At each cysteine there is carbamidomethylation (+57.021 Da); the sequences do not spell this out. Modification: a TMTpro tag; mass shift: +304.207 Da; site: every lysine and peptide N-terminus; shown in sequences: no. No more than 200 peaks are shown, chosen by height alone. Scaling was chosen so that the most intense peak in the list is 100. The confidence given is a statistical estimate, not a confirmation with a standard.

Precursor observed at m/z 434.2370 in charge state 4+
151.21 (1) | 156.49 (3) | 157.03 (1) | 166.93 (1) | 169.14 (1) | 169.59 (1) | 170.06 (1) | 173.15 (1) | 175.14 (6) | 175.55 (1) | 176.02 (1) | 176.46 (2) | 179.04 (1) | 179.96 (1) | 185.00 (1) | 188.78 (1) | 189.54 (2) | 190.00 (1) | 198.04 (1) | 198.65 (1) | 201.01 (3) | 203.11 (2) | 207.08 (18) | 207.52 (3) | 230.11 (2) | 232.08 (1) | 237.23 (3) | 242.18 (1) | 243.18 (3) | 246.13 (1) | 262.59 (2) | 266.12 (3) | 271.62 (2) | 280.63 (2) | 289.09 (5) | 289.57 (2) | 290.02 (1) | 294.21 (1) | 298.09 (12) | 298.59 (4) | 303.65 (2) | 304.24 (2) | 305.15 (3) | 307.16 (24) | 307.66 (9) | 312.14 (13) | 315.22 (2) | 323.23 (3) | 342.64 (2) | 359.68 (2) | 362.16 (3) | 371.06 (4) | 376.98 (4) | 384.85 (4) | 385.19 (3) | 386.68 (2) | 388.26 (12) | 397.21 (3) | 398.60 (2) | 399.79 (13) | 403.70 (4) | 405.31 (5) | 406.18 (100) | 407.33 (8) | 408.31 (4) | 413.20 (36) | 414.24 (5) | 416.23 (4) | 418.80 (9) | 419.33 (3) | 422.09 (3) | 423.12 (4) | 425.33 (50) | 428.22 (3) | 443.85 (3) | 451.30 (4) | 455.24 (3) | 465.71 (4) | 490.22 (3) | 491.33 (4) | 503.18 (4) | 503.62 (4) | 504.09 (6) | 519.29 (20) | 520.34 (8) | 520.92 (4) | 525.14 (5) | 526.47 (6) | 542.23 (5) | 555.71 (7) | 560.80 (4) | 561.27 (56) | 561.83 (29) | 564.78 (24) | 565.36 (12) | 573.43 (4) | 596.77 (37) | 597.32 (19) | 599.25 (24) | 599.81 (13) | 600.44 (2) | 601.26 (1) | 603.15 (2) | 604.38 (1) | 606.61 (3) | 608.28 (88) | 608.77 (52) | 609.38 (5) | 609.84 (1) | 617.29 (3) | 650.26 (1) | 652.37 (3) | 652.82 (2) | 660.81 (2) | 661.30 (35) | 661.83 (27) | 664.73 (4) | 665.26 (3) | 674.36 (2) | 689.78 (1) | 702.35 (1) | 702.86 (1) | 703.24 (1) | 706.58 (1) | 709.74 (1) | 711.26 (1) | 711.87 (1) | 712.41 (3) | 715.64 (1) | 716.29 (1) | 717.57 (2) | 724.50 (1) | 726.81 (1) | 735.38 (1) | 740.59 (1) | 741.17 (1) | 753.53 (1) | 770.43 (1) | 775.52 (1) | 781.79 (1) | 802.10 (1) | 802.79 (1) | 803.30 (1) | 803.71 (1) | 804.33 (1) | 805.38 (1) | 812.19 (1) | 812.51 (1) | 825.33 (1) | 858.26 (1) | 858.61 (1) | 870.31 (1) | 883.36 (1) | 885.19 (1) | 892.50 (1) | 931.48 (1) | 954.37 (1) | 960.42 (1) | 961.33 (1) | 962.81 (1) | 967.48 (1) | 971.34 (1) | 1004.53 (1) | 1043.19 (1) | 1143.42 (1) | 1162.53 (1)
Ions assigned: 175.14 [y1], 312.14 [y2], 413.20 [y3], 207.08 [y3++], 542.23 [y4], 307.16 [y5++], 564.78 [y9++], 608.28 [y10++], 406.18 [b1], 519.29 [b2], 561.27 [b7++], 596.77 [b8++], 661.30 [b9++], 599.25 [y10-H2O++], 407.33 [b1 13C], 414.24 [y3 13C], 520.34 [b2 13C]
Candidate sequences:
- TISFRPDAETHR, 99%
PTMs: only the fixed ones; Molecular formula: C69[13C]7H121N21[15N]2O23; Calculated mass: 1732.9181 Da; Error: +0.4 ppm; Intensity explained: 50%; Bonds covered: 8 of 11; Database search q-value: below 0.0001; Source protein: Ribbon-helix-helix protein CopG domain-containing protein (KY5_5352, A0A291QEY9); Residues: 5-16; Protein's organism: Streptomyces formicae; Neutral mass: 1732.919 Da; Stretches of unproven order: F4-D7

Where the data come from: Sampled organism(s): Streptomyces formicae. The digestion used trypsin. Instrument = Orbitrap Eclipse; fragmentation = CID. Fragment masses are of low resolution, good to about 0.5 m/z.